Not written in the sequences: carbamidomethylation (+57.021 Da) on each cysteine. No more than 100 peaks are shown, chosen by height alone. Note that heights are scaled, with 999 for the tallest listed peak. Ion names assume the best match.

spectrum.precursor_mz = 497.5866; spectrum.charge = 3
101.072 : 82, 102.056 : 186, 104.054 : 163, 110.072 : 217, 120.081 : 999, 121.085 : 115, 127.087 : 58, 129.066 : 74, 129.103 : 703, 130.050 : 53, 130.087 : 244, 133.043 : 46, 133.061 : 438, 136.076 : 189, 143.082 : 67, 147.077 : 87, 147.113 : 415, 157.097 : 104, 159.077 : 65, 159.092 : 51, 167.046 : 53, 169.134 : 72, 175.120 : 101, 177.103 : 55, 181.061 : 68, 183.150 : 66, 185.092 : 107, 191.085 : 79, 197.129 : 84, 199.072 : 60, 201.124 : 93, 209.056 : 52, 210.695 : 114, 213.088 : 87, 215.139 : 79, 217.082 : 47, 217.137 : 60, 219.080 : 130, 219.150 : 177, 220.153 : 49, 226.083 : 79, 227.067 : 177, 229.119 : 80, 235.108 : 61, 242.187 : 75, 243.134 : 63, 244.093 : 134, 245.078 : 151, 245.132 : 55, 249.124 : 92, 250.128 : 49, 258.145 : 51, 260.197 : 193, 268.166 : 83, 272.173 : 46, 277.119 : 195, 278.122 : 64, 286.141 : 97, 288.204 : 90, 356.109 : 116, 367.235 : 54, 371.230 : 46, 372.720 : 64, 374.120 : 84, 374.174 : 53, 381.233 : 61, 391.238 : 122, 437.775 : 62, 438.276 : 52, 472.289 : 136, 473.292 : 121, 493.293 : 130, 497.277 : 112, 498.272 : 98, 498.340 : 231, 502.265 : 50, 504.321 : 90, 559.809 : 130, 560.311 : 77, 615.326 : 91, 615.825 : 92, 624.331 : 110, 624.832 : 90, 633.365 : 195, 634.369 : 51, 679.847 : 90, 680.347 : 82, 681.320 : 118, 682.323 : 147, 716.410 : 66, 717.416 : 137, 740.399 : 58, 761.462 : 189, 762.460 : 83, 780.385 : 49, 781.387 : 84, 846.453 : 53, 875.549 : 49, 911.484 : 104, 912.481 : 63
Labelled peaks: y1 +K = 147.113 | y2 +L = 260.197 | y3 +M = 391.238 | y4 +L = 504.321 | y5 +E = 633.365 | y6 +K = 761.462 | y6^2 = 381.233 | y7^2 +I = 437.775 | y9^2 +DE = 559.809 | y10^2 +E = 624.331 | b2 +DQ = 244.093 | y1-H2O = 129.103 | y1-NH3 = 130.087 | y2-H2O = 242.187 | y6-NH3^2 = 372.720 | y8-H2O^2 = 493.293 | y10-H2O^2 = 615.326 | y11-NH3^2 = 679.847 | b2-H2O = 226.083 | b2-NH3 = 227.067 | b3-NH3 = 356.109 | internal EIK = 371.230 | internal EDE = 374.120 | internal ELM = 374.174 | immonium Q = 101.072 | immonium E = 102.056 | immonium M = 104.054 | y7^2+i = 438.276 | y9^2+i = 560.311 | y10-H2O^2+i = 615.825 | y10^2+i = 624.832 | y5+i = 634.369 | y11-NH3^2+i = 680.347 | y6+i = 762.460
Suggested sequence: DQEDEIKELMLK (0.99)
Modifications: none; Chemical formula: C63H107N15O24S; Calculated monoisotopic mass: 1489.7334 Da; Mass error: +3.1 ppm; Intensity explained: 39%; Cleavages seen: 9 of 11; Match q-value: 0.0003; Observed mass: 1489.738 Da; Residues whose order the peaks leave open: D1-Q2, D4-E5

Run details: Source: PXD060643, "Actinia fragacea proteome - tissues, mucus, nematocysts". This one is from Actinia fragacea. Sample details: extract: SDT buffer protein extract, trypsin digest. The protein sample was treated with trypsin for digestion. Measured on Q Exactive HF (HCD).